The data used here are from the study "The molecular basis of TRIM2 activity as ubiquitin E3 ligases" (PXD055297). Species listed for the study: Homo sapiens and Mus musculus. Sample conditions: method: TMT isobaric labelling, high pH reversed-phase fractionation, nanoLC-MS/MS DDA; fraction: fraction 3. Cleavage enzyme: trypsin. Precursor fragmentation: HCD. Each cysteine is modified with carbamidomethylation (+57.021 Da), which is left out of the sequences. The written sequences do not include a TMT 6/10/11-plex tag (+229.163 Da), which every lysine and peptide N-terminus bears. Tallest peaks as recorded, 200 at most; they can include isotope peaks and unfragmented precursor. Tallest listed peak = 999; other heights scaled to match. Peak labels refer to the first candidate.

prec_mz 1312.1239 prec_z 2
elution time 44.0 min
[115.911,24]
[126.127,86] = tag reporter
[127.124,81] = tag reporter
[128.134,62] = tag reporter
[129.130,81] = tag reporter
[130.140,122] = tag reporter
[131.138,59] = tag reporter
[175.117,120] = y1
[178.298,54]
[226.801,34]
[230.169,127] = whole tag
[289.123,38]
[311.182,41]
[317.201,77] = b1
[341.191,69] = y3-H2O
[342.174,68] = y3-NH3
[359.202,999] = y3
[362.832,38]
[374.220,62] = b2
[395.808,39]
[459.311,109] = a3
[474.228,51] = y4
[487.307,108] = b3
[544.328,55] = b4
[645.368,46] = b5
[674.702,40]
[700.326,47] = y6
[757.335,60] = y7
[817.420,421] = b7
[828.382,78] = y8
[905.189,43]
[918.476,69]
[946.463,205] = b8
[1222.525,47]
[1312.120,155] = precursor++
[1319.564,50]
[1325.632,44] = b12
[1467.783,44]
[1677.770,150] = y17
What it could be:
#1 SGIGTGDEPGPQGLNGEAGPEDPSR - 99%
Molecular formula: C105[13C]4H172N31[15N]O43
Theoretical neutral mass: 2622.2361 Da
Precursor error: -1.1 ppm
Share of listed intensity explained: 86%
Bond coverage: 14 of 24
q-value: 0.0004
Source protein: Protein phosphatase 1G (Ppm1g, Q61074)
Species: Mus musculus
Measured neutral mass: 2622.233 Da